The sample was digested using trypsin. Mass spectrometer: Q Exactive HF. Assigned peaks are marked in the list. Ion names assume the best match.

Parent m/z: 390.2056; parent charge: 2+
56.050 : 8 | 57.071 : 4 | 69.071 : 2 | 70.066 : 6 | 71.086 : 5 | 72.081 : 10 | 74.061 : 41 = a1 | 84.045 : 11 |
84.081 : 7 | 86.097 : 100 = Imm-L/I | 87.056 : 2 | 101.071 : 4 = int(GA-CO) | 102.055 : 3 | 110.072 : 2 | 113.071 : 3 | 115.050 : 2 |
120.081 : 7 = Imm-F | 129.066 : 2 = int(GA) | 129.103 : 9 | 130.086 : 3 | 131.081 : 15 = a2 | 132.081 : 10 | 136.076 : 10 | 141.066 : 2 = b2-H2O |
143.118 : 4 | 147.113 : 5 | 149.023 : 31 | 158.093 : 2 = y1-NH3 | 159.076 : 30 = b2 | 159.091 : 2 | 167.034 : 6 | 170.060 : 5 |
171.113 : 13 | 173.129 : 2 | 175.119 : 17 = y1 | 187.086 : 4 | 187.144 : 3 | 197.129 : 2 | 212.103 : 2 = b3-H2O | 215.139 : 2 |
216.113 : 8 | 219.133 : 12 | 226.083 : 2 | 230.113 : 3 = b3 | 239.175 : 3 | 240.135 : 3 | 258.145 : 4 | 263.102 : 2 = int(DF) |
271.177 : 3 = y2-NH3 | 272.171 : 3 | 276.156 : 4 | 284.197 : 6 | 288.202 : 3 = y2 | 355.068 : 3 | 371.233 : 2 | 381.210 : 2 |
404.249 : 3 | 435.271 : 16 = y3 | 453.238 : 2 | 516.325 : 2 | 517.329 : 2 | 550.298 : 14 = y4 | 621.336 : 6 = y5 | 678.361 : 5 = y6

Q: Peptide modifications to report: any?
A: No reportable modification.

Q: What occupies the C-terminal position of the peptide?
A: Arginine (R)

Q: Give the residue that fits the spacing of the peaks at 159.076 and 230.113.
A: The residue matching the gap of 71.037 is alanine (A), residue mass 71.037.

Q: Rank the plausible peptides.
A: TGADFLR, firm

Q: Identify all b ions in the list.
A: b2 and b3.

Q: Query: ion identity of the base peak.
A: For m/z 86.097, the assignment is Imm-L/I: the immonium ion of leucine or isoleucine.